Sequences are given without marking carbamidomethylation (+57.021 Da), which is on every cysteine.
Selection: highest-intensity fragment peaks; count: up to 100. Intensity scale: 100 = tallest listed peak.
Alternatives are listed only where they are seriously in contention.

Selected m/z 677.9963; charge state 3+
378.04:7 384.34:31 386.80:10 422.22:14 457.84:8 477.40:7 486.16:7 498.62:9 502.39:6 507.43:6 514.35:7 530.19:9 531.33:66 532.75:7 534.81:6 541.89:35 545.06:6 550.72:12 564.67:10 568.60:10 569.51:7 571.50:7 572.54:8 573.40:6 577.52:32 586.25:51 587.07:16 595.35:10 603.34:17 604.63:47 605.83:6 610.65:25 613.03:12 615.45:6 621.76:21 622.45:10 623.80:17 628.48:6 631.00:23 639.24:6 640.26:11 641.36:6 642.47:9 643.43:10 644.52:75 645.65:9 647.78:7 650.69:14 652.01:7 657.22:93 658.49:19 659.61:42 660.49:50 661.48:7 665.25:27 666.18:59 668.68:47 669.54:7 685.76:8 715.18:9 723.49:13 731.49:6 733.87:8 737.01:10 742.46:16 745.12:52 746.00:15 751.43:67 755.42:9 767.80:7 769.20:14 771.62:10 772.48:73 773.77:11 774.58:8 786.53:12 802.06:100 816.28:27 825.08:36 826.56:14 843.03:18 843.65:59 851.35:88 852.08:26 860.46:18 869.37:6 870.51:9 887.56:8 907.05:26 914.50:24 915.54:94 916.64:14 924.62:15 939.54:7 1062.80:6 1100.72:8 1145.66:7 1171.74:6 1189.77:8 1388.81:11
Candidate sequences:
1) LSNGNTAGATGSSAAQIM[Oxidation]AQR[Label:13C(6)15N(4)] (99%)
PTMs: oxidation on M18 and a heavy SILAC label on R21
Monoisotopic mass: 2030.9679 Da
Bond coverage: 14 of 20
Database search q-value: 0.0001
Organism: Staphylococcus aureus
Observed mass: 2030.967 Da
Peak identities: 384.34 (y3), 531.33 (y4), 644.52 (y5), 772.48 (y6), 386.80 (y6^2+), 843.65 (y7), 914.50 (y8), 457.84 (y8^2+), 545.06 (y10^2+), 1145.66 (y11), 623.80 (y12^2+), 659.61 (y13^2+), 723.49 (y15^2+), 658.49 (b7), 786.53 (b9), 887.56 (b10), 1189.77 (b14), 595.35 (b14^2+), 631.00 (b15^2+), 1388.81 (b16), 751.43 (b17^2+), 825.08 (b18^2+), 860.46 (b19^2+), 924.62 (b20^2+), 514.35 (y4-NH3), 826.56 (y7-NH3), 507.43 (b12-H2O^2+), 742.46 (b17-H2O^2+), 915.54 (b20-H2O^2+), 645.65 (y5 M+1)

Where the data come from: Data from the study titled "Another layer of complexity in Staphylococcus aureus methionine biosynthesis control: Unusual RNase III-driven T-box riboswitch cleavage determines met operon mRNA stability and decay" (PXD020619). This one is from Staphylococcus aureus subsp. aureus str. Newman. The proteins were cleaved with trypsin. Precursors were fragmented using CID. Low-resolution MS/MS; allow 0.5 m/z on fragment masses.